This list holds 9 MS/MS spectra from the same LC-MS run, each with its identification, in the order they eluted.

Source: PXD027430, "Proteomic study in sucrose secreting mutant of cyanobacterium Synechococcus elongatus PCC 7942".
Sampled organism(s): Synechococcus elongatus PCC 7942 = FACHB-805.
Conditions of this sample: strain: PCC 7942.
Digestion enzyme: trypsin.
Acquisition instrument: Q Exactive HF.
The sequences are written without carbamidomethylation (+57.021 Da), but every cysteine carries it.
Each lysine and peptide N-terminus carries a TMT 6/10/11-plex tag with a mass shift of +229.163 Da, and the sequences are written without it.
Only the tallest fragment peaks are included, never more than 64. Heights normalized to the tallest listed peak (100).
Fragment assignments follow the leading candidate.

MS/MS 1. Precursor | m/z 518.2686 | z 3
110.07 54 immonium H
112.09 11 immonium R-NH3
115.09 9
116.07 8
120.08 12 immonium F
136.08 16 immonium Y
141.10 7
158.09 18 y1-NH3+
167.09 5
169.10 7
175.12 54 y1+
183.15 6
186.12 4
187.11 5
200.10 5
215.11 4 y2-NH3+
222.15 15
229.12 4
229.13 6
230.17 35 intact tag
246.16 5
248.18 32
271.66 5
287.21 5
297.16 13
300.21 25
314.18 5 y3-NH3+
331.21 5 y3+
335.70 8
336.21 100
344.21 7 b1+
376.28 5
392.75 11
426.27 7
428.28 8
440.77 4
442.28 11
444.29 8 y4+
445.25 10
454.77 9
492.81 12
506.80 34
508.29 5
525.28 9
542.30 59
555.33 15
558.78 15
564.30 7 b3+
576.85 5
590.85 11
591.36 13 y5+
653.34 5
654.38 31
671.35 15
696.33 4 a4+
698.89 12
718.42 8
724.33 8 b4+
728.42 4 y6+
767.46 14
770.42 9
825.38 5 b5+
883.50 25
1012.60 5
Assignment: NYGCTHFIVGR
Confidence: 99%
Calculated mass: 1551.7819 Da; Error: +1.3 ppm; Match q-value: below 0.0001; Observed mass: 1551.784 Da
Probable second peptide in the scan: GRLDLVEPAQAR (3+), giving 246.16 y2+; 445.25 y4+; 542.30 y5+; 671.35 y6+; 770.42 y7+; 883.50 y8+; 1012.60 b7+

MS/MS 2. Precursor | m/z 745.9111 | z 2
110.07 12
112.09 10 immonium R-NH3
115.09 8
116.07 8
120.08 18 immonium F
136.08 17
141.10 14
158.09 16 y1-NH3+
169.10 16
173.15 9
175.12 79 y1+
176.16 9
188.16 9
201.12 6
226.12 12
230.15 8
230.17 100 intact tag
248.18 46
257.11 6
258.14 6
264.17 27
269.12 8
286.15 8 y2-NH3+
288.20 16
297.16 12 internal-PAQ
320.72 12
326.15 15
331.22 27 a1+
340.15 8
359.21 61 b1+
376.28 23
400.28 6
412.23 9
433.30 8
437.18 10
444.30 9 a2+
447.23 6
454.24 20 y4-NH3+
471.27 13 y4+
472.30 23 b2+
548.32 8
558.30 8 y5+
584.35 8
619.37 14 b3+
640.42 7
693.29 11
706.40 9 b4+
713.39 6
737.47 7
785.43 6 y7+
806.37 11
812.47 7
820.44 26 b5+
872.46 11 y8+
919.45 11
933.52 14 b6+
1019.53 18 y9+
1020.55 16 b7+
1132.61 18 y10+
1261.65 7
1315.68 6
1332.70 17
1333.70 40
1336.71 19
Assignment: EIFSNLSPAQR
Confidence: 99%
Calculated mass: 1489.8092 Da; Error: -1.0 ppm; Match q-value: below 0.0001; Observed mass: 1489.808 Da

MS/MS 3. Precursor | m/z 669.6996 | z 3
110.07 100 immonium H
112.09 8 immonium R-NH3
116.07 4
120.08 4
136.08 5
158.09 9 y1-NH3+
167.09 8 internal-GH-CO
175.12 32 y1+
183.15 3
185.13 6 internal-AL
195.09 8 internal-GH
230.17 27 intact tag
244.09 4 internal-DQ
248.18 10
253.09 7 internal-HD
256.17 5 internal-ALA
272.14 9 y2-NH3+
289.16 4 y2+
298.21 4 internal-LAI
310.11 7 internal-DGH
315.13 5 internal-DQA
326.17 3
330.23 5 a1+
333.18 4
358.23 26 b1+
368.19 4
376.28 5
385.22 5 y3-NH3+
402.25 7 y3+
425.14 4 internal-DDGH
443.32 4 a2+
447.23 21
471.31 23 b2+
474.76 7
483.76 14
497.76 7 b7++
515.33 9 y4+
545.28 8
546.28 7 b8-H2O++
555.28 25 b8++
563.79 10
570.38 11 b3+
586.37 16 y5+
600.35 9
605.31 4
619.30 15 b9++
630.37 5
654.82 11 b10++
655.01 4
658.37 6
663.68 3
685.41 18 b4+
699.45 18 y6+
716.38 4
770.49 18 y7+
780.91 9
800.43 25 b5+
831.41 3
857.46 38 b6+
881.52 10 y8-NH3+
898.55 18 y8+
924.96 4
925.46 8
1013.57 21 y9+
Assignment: QLVDDGHDQALAILNR
Confidence: 99%
Calculated mass: 2006.0748 Da; Error: +1.1 ppm; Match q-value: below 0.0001; Observed mass: 2006.077 Da

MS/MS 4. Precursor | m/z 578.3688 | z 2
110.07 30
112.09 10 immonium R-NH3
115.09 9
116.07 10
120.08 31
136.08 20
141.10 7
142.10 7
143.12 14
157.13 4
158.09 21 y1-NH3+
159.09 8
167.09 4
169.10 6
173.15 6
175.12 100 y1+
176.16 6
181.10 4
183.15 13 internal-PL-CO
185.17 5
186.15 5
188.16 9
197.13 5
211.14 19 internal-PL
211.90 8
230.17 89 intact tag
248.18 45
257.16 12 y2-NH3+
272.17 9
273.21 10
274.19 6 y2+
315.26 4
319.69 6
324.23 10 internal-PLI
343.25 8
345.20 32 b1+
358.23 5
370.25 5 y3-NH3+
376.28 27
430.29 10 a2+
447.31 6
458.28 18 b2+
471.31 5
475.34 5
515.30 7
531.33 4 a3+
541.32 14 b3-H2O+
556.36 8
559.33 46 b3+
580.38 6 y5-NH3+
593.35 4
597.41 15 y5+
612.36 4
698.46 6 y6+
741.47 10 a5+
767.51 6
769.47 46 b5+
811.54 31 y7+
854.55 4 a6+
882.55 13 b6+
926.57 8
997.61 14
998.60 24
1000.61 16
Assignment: DLTPLIVR
Confidence: 99%
Calculated mass: 1154.7226 Da; Error: +0.4 ppm; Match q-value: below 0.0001; Observed mass: 1154.723 Da

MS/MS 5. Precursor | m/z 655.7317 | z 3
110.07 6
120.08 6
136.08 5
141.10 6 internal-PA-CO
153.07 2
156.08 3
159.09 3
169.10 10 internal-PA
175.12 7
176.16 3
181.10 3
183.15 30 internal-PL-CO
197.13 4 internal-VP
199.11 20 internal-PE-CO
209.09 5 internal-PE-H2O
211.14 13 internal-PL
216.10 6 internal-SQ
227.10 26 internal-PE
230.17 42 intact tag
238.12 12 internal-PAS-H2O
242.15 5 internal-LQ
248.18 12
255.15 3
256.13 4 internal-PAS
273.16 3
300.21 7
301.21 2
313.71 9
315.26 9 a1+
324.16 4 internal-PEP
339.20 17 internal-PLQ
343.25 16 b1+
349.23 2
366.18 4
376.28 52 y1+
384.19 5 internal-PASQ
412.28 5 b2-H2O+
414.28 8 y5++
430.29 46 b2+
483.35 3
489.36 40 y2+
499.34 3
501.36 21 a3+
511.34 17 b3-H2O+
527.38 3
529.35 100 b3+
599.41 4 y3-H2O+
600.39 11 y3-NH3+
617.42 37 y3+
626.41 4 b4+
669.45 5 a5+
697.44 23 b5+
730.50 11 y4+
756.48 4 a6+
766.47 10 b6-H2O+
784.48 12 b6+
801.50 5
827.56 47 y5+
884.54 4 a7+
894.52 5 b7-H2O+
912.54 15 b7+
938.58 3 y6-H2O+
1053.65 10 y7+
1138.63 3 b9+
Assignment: ISVPASQPEPLQLK
Confidence: 99%
Calculated mass: 1964.1712 Da; Error: +1.0 ppm; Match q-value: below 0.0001; Observed mass: 1964.173 Da

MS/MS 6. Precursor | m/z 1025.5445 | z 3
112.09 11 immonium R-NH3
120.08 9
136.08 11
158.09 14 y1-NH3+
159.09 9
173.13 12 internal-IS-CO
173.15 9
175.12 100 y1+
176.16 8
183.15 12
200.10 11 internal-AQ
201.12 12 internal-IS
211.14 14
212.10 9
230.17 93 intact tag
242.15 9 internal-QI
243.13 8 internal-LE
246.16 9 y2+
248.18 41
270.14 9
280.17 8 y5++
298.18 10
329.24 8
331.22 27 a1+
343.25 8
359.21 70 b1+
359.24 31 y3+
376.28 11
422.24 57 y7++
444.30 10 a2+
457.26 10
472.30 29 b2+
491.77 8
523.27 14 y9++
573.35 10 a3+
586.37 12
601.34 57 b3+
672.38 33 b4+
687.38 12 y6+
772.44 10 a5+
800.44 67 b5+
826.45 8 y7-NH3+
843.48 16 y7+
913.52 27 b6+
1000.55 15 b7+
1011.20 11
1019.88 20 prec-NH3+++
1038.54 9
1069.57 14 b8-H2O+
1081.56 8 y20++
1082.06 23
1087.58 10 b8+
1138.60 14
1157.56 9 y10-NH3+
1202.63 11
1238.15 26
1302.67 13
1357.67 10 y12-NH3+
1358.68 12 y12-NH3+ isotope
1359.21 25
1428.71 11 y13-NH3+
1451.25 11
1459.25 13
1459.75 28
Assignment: ELEAQISSLQTSLATVESDRQAELAR
Confidence: 99%
Calculated mass: 3073.6094 Da; Error: +0.7 ppm; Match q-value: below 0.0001; Observed mass: 3073.612 Da

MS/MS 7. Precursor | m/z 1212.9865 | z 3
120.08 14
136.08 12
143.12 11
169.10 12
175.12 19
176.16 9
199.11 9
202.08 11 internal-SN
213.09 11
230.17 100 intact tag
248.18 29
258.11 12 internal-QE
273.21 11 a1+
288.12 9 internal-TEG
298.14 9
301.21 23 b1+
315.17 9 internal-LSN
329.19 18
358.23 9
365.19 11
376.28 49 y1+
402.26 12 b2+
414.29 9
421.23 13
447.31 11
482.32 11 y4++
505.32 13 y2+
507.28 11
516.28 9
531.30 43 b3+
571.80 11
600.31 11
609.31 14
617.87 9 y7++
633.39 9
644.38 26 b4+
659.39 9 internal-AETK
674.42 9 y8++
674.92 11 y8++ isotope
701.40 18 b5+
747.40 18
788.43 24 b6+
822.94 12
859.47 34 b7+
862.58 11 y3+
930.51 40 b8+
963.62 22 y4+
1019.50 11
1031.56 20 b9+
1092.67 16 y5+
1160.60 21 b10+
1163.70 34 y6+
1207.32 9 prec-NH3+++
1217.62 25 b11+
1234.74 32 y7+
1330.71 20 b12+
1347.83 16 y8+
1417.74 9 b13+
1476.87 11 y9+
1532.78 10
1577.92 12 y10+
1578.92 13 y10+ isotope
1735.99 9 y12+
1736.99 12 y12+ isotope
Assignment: ATELGSAATEGLSNLQESATELAAETKEK
Confidence: 99%
Calculated mass: 3635.9350 Da; Error: +0.7 ppm; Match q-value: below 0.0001; Observed mass: 3635.938 Da

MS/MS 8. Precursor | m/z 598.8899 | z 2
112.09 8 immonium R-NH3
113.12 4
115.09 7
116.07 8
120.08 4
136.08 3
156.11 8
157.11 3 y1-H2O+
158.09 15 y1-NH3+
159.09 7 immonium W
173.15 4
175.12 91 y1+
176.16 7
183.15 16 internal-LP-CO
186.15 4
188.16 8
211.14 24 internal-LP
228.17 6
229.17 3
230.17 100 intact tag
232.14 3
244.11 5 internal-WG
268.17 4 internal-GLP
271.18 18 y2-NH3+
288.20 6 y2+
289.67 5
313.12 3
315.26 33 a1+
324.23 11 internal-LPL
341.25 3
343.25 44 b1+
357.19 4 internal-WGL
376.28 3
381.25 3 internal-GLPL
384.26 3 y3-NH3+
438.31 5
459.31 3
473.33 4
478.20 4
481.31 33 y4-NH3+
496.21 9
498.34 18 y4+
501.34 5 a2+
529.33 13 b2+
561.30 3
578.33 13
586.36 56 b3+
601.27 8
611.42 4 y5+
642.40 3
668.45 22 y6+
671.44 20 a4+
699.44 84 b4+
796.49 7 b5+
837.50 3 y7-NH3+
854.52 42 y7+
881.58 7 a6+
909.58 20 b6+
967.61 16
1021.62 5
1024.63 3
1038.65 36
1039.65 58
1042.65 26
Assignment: LWGLPLLR
Confidence: 99%
Calculated mass: 1195.7644 Da; Error: +0.7 ppm; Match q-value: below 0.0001; Observed mass: 1195.765 Da

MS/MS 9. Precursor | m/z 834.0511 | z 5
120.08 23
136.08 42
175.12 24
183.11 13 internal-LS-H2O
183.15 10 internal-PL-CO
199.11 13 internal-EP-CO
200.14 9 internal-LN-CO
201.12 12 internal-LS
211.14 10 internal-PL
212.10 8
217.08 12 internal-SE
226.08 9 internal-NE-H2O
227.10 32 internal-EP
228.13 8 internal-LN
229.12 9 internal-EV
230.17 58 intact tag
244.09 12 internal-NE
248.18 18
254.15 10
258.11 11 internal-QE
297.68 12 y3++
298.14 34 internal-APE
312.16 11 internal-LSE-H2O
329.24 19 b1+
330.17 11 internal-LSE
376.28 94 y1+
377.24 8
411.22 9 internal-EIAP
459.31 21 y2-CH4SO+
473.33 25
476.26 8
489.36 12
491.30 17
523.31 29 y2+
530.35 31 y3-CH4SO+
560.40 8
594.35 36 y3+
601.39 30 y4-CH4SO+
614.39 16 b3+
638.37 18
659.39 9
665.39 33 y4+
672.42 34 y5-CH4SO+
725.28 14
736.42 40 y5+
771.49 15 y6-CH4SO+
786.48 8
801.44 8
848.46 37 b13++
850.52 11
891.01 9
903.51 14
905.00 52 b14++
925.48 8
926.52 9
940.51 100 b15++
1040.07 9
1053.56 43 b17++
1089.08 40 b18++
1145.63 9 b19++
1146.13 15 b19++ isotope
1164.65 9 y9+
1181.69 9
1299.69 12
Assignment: VWVSGNQEPLRAEIAPEALNEGAEVLSELVAAAM(+15.99)K
Confidence: 90%
Calculated mass: 4165.2135 Da; Error: +1.3 ppm; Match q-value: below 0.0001; Observed mass: 4165.219 Da